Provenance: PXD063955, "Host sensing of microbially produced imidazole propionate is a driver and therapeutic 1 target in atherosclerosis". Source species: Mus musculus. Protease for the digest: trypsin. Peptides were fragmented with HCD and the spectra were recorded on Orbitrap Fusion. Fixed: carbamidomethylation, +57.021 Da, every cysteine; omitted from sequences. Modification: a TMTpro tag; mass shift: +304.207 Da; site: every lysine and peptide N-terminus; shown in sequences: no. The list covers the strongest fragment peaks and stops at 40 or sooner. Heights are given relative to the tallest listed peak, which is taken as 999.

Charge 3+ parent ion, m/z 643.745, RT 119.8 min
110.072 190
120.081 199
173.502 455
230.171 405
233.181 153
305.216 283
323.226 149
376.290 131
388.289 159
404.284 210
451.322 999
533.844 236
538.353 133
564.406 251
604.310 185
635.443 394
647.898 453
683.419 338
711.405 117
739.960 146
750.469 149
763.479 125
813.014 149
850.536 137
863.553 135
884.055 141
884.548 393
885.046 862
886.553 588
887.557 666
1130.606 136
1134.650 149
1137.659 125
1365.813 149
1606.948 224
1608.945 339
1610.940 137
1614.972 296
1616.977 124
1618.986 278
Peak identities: y1 at 451.322, y2 at 564.406, y3 at 635.443, y4 at 750.469, y5 at 863.553, y8^2+ at 763.479, b1 at 404.284, b4^2+ at 533.844, b6^2+ at 647.898, b7^2+ at 683.419, b8^2+ at 739.960, a1 at 376.290, cleaved tag at 305.216
Call: VKTEIDALK
Conf.: near certain
Runners-up: n/a
Intensity explained: 35%
Neutral mass: 1928.213 Da